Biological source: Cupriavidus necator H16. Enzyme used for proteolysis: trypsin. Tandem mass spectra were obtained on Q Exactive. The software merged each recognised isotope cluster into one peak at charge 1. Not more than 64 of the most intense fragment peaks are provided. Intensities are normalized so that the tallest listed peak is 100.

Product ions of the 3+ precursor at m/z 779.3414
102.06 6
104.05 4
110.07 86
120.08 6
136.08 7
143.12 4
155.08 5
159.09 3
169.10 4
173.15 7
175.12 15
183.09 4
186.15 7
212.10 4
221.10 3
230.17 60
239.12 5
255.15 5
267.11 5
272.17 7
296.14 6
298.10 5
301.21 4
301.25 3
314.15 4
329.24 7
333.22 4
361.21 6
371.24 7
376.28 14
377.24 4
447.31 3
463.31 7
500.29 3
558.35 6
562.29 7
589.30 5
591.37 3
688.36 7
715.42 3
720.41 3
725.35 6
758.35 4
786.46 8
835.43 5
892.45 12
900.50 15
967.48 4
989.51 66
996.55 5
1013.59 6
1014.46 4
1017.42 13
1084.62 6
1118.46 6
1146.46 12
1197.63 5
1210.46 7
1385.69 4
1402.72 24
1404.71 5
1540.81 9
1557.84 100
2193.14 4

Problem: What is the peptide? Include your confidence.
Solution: (tmt)-GMGGGM(ox)DDDEHPGFSTEVPR, 95%

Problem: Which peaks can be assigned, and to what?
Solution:
102.06,imm E
104.05,imm M
110.07,imm H
120.08,imm F
175.12,y1
230.17,intact tag
255.15,y2-NH3
272.17,y2
371.24,y3
500.29,y4
589.30,b5
688.36,y6
835.43,y7
892.45,y8
989.51,y9
1017.42,b9-CH4SO
1146.46,b10-CH4SO
1210.46,b10